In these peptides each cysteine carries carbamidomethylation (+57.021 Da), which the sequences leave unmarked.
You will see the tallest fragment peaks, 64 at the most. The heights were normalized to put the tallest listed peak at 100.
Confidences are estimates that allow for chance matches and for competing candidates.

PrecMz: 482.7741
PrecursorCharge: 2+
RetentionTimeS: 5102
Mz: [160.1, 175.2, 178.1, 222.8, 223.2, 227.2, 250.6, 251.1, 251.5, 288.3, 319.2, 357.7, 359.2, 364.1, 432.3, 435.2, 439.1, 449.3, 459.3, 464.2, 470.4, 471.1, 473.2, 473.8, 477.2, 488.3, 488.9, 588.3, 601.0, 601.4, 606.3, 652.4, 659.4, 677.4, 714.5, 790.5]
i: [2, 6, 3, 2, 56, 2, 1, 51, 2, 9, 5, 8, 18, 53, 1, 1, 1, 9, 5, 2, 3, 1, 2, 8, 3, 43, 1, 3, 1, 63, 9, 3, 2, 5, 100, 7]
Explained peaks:
y1	175.2
a2	223.2
b2	251.1
y2	288.3
y6++	357.7
y3	359.2
b3	364.1
a4	449.3
b4-H2O	459.3
y4-H2O	470.4
parent-H2O++	473.8
b4	477.2
y4	488.3
b5-H2O	588.3
y5	601.4
b5	606.3
b6-H2O	659.4
b6	677.4
y6	714.5
b7	790.5
Peptide matches:
#1 SYLLEALR | firm
Modifications: none
Elemental formula: C44H73N11O13
Theoretical neutral mass: 963.5389 Da
Mass error: -5.5 ppm
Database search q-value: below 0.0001
Protein's organism: Prymnesium parvum
Neutral mass: 963.534 Da
Order taken from the database: S1-Y2

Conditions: The sample is from Prymnesium parvum. Bottom-up label-free proteomics of the haptophyte alga Prymnesium parvum strain 12B1, aimed at finding tryptic peptides that confirm expression of the putative giant PKZILLA polyketide synthase proteins. One cell pellet was digested and injected three times as technical replicates. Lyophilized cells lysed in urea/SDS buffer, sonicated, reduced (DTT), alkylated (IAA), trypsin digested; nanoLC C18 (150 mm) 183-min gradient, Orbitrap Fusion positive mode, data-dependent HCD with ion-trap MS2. Conditions of this sample: strain: 12B1; material: lyophilized cell pellet; extract: tryptic peptides (urea/SDS lysate). Proteolysis was carried out with trypsin. Acquisition: CID on Orbitrap Fusion. Fragments were measured at unit resolution, so match them within 0.5 m/z.